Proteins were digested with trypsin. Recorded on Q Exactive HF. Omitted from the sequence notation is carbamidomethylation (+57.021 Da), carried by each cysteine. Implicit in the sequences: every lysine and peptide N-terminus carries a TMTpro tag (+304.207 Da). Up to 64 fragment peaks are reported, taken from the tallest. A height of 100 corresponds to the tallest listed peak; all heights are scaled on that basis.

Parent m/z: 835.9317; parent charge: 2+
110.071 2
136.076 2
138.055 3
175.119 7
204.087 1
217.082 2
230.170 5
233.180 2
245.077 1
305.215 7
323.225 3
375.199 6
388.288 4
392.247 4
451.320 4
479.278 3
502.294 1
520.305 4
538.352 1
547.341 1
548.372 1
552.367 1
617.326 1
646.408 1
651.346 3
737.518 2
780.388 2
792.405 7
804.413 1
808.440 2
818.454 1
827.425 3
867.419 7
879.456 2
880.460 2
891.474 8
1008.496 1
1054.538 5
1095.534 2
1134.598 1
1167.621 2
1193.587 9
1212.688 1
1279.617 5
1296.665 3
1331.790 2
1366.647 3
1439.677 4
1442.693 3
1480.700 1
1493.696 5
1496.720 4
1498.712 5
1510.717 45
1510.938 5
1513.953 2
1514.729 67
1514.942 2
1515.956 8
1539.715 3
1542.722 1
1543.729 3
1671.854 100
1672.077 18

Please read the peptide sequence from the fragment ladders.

Precursor at m/z 835.9317 and 2+, hence neutral mass 1669.849 Da.

Stepping through the y ions from the C-terminus, beginning from water plus a proton (19.018):
y1 175.119: +156.101 = R
y3 375.199: +200.080 = a gap, perhaps A + E
y5 617.326: +242.127 = a gap, perhaps E + L/I
y6 780.388: +163.062 = Y
y7 879.456: +99.068 = V
y8 1008.496: +129.040 = E
y9 1095.534: +87.038 = S
y11 1279.617: +184.083 = a gap, perhaps P + S
How far from the last y ion to MH+? 391.24 = S with the terminal +304.21

Series: b; read from: N-terminus; start: a proton (1.007):
b1 392.247: +391.240 = S with the terminal +304.21
b2 479.278: +87.031 = S
b 792.405: +313.127 = a gap (residues unknown)
b 891.474: +99.069 = V
b 1054.538: +163.064 = Y
b 1167.621: +113.083 = L/I
b 1296.665: +129.044 = E
Gap from the last b ion to MH+ - H2O: 356.18 = a gap (residues unknown)

Between the cleavages of b 479.278 and y 1095.534, by the precursor mass: 97.05 = P

Result: SSPSEVYLE(200.080 Da)R, incomplete where a mass is shown. Each L may be isoleucine.

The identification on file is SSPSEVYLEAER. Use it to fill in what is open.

AE weighs 200.080, for the gap of 200.080.
The whole peptide comes to 1669.848 Da, against 1669.849 measured.

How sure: 99%
Ion assignments:
* 136.076 = immonium Y
* 175.119 = y1
* 305.215 = cleaved tag
* 375.199 = y3
* 392.247 = b1
* 479.278 = b2
* 617.326 = y5
* 780.388 = y6
* 792.405 = b5
* 827.425 = p-NH3^2
* 879.456 = y7
* 891.474 = b6
* 1008.496 = y8
* 1054.538 = b7
* 1095.534 = y9
* 1167.621 = b8
* 1279.617 = y11
* 1296.665 = b9